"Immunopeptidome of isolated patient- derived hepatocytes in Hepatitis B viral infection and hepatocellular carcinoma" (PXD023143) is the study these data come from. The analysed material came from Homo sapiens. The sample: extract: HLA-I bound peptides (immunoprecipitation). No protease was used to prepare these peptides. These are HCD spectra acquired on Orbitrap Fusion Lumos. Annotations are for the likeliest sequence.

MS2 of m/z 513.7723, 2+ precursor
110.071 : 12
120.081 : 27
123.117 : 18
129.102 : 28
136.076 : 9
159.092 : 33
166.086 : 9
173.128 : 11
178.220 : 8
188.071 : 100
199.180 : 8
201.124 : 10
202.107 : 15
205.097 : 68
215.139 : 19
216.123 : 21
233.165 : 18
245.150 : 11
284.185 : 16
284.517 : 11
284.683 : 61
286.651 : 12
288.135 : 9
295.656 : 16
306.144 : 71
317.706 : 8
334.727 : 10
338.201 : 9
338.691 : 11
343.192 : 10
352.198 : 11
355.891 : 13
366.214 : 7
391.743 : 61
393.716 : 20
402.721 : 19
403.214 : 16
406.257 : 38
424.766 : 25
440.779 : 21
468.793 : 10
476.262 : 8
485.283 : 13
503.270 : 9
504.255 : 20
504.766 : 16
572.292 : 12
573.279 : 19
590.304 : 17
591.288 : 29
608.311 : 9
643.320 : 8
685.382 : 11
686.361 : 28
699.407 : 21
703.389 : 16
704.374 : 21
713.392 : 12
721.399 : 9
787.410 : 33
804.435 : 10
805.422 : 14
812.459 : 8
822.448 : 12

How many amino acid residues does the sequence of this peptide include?
Residues: 9.

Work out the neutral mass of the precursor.
Result 1025.530 Da; calc: (m/z − 1.00728) × 2.

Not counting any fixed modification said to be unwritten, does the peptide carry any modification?
Negative.

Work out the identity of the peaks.
y1 (205.097); y2 (306.144); y5 (643.320); b6 (608.311); b7 (721.399); b8 (822.448); y2-H2O (288.135); b4-H2O (366.214); b5-H2O (503.270); b5-NH3 (504.255); b6-H2O (590.304); b6-NH3 (591.288); b6-H2O^2 (295.656); b7-H2O (703.389); b7-NH3 (704.374); b7-H2O^2 (352.198); b8-H2O (804.435); b8-NH3 (805.422); b8-H2O^2 (402.721); b8-NH3^2 (403.214); p-H2O^2 (504.766); immonium H (110.071); immonium W (159.092)

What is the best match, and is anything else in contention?
QGVVHSITW
Estimated confidence: 99%